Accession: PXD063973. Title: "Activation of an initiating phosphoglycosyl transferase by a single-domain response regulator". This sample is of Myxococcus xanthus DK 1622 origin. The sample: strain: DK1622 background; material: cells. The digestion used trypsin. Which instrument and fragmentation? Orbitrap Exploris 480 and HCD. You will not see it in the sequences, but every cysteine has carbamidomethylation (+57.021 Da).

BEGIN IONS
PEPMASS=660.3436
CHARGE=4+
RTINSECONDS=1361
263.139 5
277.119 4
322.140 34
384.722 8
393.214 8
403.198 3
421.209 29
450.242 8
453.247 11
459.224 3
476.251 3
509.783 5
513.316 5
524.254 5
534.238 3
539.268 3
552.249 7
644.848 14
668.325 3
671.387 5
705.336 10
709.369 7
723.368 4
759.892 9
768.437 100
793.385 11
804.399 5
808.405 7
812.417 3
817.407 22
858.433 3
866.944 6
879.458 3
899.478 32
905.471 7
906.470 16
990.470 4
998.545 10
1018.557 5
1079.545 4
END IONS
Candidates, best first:
1. VAGPQPAGDIVDTEGNVLGTHQGIHR (90%)
Mods: none
Elemental formula: C112H180N36O38
Precursor mass error: +7.3 ppm
Intensity explained: 29%
Neutral mass: 2637.345 Da
Fragment ions: 453.25: b5 | 509.78: y9(2+) | 644.85: y12(2+) | 709.37: y13(2+) | 759.89: y14(2+) | 793.39: b9 | 808.41: y15-H2O(2+) | 817.41: y15(2+) | 858.43: y16-NH3(2+) | 866.94: y16(2+) | 905.47: y8 | 906.47: b10 | 1018.56: y9